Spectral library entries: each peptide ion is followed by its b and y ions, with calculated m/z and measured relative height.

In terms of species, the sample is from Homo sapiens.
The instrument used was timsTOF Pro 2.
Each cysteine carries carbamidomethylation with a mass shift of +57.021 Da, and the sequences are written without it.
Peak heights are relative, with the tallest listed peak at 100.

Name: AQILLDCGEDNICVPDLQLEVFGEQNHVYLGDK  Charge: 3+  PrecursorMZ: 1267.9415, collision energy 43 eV
	426.2711  44 [b4]
	432.2453  16 [y4]
	539.3552  64 [b5]
	630.3044  44 [y11²⁺]
	654.3821  50 [b6]
	703.8386  25 [y12²⁺]
	753.3728  36 [y13²⁺]
	814.4128  25 [b7]
	817.8941  80 [y14²⁺]
	831.4359  29 [y7]
	871.4342  32 [b8]
	1000.4768  25 [b9]
	1073.5375  20 [y9]
	1101.0472  80 [y19²⁺]
	1115.5038  16 [b10]
	1150.5815  100 [y20²⁺]
	1229.5466  12 [b11]
	1230.5968  26 [y21²⁺]
	1259.6014  70 [y11]
	1287.1389  40 [y22²⁺]
	1342.6307  32 [b12]
	1401.6738  12 [y24²⁺]
	1494.7058  12 [y26²⁺]
	1574.7212  14 [y27²⁺]
	1601.7299  40 [b14]
	1632.2346  86 [y28²⁺]
	1688.7766  15 [y29²⁺]

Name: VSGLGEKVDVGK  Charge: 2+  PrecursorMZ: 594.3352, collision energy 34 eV
	303.2027  71 [y3]
	517.2980  35 [y5]
	543.2773  68 [b6]
	645.3930  38 [y6]
	885.4677  82 [b9]
	1001.5626  100 [y10]

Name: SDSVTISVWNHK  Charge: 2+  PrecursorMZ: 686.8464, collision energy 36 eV
	203.0663  16 [b2]
	284.1717  38 [y2]
	290.0983  55 [b3]
	398.2146  16 [y3]
	490.2144  100 [b5]
	584.2939  91 [y4]
	683.3624  29 [y5]
	770.3944  96 [y6]
	883.4785  54 [y7]
	984.5261  38 [y8]
	1083.5946  30 [y9]
	1170.6266  19 [y10]

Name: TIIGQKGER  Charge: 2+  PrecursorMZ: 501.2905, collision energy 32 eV
	361.1830  26 [y3]
	489.2780  10 [y4]
	617.3365  21 [y5]
	674.3580  100 [y6]
	787.4421  28 [y7]

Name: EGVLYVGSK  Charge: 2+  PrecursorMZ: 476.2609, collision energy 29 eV
	291.1663  77 [y3]
	390.2347  53 [y4]
	553.2980  100 [y5]
	666.3821  82 [y6]
	765.4505  11 [y7]
	822.4720  24 [y8]

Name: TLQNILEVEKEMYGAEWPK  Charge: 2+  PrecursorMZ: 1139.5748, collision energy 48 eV
	244.1656  76 [y2]
	430.2449  87 [y3]
	457.2405  19 [b4]
	570.3246  100 [b5]
	687.3461  39 [y6]
	981.4499  20 [y8]

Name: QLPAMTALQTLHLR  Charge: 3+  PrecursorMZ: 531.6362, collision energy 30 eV
	425.2619  77 [y3]
	440.7718  80 [y7²⁺]
	538.3460  58 [y4]
	592.3344  65 [y10²⁺]
	627.8530  56 [y11²⁺]
	639.3937  64 [y5]
	676.3794  95 [y12²⁺]
	767.4523  92 [y6]
	880.5363  100 [y7]
	951.5734  58 [y8]
	1052.6211  82 [y9]
	1183.6616  41 [y10]
	1254.6987  17 [y11]

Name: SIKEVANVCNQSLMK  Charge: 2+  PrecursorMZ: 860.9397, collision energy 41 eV
	391.2374  100 [y3]
	458.2609  12 [b4]
	557.3293  31 [b5]
	606.3279  17 [y5]
	628.3665  38 [b6]
	720.3709  26 [y6]
	880.4016  69 [y7]
	979.4700  54 [y8]
	1093.5128  56 [y9]
	1164.5500  64 [y10]
	1243.6100  13 [b11]
	1263.6184  30 [y11]
	1392.6610  51 [y12]
	1520.7560  14 [y13]